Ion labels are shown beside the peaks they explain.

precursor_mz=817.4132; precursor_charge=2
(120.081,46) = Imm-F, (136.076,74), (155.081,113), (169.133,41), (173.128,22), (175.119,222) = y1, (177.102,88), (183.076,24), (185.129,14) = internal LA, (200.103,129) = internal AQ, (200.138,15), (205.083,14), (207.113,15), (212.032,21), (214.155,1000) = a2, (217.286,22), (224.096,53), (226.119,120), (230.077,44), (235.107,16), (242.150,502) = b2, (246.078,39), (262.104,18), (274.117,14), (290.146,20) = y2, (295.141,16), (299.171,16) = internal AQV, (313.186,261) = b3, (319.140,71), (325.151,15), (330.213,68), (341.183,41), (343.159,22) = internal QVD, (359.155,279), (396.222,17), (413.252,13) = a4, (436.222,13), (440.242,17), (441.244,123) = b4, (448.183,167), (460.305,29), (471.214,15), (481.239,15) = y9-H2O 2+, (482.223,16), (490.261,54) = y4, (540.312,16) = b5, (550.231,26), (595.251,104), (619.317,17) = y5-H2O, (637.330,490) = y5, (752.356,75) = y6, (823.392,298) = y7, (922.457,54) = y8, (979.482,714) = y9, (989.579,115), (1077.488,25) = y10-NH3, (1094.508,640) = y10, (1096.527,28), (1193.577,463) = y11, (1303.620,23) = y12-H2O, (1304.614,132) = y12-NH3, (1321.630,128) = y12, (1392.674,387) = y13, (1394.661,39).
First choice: (cam)-ALAQVDGVADFTVDR - leaning, 70%
Observed mass: 1632.812 Da

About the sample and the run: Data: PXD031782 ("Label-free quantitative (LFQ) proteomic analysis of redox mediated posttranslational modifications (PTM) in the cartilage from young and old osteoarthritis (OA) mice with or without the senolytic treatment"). Sample species: Mus musculus. Experimental condition: strain: C57BL/6; material: knee joint cartilage; health: osteoarthritis (anterior cruciate ligament transection). Proteins were cut into peptides with trypsin. For these measurements the instrument was Q Exactive HF.